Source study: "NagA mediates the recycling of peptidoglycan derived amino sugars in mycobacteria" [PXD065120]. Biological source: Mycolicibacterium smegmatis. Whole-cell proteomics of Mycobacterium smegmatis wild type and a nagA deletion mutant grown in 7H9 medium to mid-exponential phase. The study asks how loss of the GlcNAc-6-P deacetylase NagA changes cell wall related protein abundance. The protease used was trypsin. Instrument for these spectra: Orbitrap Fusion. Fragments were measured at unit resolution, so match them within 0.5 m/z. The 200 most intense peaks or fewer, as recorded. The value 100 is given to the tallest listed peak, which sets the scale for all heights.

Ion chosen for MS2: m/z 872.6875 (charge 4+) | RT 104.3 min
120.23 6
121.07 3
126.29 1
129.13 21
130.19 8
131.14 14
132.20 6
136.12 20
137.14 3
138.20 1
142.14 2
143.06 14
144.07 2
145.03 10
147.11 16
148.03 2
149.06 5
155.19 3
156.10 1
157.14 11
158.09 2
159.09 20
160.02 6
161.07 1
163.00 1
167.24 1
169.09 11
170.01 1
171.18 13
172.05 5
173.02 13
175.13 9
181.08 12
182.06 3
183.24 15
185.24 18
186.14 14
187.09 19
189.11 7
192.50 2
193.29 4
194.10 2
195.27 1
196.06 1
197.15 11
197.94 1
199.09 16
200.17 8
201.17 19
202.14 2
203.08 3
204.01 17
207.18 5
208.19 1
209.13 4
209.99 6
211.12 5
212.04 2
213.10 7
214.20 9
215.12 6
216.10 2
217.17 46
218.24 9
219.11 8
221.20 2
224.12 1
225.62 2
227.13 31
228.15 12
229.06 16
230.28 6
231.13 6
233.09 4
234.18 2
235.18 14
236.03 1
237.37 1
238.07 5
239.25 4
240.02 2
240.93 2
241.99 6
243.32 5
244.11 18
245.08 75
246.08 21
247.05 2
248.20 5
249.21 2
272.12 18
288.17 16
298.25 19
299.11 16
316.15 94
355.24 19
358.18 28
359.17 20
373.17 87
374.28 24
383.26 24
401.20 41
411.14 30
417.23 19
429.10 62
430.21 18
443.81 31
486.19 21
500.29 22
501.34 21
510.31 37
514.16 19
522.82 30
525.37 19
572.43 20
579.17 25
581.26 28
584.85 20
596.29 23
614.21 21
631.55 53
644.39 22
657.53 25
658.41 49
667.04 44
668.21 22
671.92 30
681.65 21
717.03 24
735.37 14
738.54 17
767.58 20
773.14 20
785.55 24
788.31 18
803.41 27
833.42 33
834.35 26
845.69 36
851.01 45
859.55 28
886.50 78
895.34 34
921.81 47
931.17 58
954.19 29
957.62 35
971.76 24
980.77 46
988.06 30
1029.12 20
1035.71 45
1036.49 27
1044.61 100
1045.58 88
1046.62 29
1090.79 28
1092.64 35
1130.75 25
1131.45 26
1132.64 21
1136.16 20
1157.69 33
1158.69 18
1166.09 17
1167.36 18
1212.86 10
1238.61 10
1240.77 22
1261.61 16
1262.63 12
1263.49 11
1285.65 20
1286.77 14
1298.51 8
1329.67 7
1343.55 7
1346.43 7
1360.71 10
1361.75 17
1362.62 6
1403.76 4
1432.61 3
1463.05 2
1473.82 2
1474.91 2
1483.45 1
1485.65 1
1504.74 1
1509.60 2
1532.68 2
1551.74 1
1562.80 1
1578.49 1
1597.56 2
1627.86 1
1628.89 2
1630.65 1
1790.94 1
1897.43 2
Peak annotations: 1044.61 y9 or b19(2+); 316.15 b3; 373.17 y3; 886.50 y7 or b8; 245.08 b2; 429.10 b4; 631.55 b11(2+); 217.17 a2; 1035.71 b19-H2O(2+); 401.20 a4; 510.31 y4; 957.62 y8; 895.34 b16(2+); 1157.69 y10; 227.13 b2-H2O; 443.81 y7(2+) or b8(2+); 522.82 y9(2+); 954.19 y26(3+); 859.55 b15(2+); 1130.75 b21(2+); 657.53 y5; 785.55 y6; 374.28 y3 13C; 500.29 a5; 129.13 y1-H2O; 159.09 imm. W; 1285.65 y12; 355.24 y3-H2O; 1158.69 y10 13C; 430.21 b4 13C; 1166.09 b22(2+); 288.17 a3; 1261.61 b11; 147.11 y1; 1286.77 y12 13C; 1262.63 b11 13C; 1360.71 b12; 120.23 imm. F
Hits:
  EDALVTWATHHVPFIAAVEDGALSATQFHPEK [99%]
Modified residues: none
Calculated mass: 3486.7208 Da
Cleavages seen: 18 of 31
Protein: Imidazole glycerol phosphate synthase subunit HisH (hisH, I7FDK3)
Location: 158-189
Organism: Mycolicibacterium smegmatis
Order not shown by the fragments: E1-D2, V5-T6, W7-H11, P13-I15, A17-D20, A25-T26, P30-E31